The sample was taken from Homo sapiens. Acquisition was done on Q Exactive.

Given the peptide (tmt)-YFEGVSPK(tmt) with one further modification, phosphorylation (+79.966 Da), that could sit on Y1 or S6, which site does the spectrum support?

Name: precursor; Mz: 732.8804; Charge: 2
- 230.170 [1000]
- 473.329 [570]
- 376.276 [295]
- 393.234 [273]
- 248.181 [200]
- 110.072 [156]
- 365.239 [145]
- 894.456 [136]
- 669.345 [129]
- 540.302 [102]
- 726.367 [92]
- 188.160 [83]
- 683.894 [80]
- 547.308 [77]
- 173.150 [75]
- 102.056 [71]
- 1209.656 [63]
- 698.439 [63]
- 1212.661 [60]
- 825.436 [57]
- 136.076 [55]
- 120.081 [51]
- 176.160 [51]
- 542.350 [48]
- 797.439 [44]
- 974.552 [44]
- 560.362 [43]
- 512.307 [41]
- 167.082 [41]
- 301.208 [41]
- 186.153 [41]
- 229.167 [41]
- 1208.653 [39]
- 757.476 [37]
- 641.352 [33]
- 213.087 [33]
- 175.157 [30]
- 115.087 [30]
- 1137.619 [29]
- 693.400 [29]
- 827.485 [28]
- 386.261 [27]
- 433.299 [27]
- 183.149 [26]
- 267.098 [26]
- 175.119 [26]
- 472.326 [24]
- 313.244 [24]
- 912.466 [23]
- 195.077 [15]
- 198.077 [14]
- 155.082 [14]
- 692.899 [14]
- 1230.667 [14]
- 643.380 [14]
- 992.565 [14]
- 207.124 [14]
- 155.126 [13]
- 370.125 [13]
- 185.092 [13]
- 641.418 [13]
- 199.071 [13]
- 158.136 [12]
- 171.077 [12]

b1 at 393.234, b2 at 540.302 and b3 at 669.345 will fit S6 but will not fit Y1. It sits on S6: (tmt)-YFEGVS(ph)PK(tmt).

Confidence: confident
Labelled peaks: 102.06 = immonium E, 120.08 = immonium F, 136.08 = immonium Y, 230.17 = whole tag, 365.24 = a1, 376.28 = y1, 393.23 = b1, 473.33 = y2, 512.31 = a2, 540.30 = b2, 542.35 = y3-H3PO4, 641.35 = a3, 641.42 = y4-H3PO4, 669.35 = b3, 683.89 = parent-H3PO4++, 698.44 = y5-H3PO4, 726.37 = b4, 797.44 = a5, 825.44 = b5, 827.49 = y6-H3PO4, 894.46 = b6-H3PO4, 974.55 = y7-H3PO4